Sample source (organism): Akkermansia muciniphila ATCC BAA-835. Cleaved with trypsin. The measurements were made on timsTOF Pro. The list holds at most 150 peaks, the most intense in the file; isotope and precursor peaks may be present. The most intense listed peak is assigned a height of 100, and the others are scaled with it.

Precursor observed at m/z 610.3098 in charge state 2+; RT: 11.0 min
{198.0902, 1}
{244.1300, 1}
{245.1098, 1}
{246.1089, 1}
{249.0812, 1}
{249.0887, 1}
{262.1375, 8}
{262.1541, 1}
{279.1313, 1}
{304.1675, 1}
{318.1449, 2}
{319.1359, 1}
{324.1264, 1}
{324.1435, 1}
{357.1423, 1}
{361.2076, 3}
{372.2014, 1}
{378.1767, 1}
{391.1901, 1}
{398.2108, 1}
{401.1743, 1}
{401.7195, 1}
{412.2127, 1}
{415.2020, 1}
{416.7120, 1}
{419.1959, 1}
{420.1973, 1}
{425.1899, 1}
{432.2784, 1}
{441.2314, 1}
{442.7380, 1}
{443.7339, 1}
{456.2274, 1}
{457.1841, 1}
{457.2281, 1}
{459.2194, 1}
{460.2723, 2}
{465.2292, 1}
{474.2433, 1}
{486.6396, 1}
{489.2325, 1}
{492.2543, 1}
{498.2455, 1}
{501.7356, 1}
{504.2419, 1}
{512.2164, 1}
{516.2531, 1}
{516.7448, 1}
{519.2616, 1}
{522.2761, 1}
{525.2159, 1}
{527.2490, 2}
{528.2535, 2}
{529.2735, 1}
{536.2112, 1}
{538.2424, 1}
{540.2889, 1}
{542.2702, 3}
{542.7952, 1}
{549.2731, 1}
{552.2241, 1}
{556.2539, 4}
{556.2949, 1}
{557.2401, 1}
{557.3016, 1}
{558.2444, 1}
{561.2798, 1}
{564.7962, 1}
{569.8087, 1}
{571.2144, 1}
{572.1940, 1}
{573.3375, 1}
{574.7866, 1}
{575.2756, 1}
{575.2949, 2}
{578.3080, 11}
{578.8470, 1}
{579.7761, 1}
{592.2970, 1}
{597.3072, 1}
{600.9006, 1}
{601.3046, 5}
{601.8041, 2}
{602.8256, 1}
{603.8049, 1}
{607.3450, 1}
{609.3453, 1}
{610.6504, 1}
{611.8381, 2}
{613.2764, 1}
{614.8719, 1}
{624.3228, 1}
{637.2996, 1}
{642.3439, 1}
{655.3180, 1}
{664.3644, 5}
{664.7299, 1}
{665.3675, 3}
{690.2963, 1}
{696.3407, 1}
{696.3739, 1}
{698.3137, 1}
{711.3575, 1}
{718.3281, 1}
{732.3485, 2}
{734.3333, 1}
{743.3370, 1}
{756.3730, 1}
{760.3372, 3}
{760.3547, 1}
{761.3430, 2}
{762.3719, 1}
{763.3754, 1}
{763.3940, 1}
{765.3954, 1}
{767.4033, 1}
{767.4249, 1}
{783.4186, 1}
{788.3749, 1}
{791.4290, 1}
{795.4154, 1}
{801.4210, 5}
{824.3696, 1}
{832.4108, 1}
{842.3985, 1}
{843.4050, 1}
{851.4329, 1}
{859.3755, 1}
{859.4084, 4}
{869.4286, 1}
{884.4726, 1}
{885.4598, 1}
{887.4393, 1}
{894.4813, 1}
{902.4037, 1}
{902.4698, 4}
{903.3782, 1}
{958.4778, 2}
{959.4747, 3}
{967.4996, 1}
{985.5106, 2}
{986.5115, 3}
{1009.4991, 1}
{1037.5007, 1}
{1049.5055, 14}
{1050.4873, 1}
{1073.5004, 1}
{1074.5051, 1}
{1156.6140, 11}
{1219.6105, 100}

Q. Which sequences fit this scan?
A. AVM(+15.99)THGFVVDK (very strong)

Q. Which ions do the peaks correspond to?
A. 262.1375 y2, 361.2076 y3, 460.2723 y4, 607.3450 y5, 664.3644 y6, 801.4210 y7, 902.4698 y8, 1049.5055 y9, 574.7866 y10^2+, 318.1449 b3, 419.1959 b4, 556.2539 b5, 613.2764 b6, 760.3372 b7, 859.4084 b8, 958.4778 b9, 1073.5004 b10, 244.1300 y2-H2O, 245.1098 y2-NH3, 783.4186 y7-H2O, 884.4726 y8-H2O, 442.7380 y8-H2O^2+, 985.5106 y9-CH4SO, 516.2531 y9-H2O^2+, 516.7448 y9-NH3^2+, 492.2543 b5-CH4SO, 538.2424 b5-H2O, 549.2731 b6-CH4SO, 696.3407 b7-CH4SO, 795.4154 b8-CH4SO, 894.4813 b9-CH4SO, 1009.4991 b10-CH4SO, 528.2535 a5, 732.3485 a7, 578.3080 p-CH4SO^2+, 601.3046 p-H2O^2+, 1219.6105 p, 601.8041 p-H2O^2+ M+1, 665.3675 y6 M+1, 761.3430 b7 M+1, 1074.5051 b10 M+1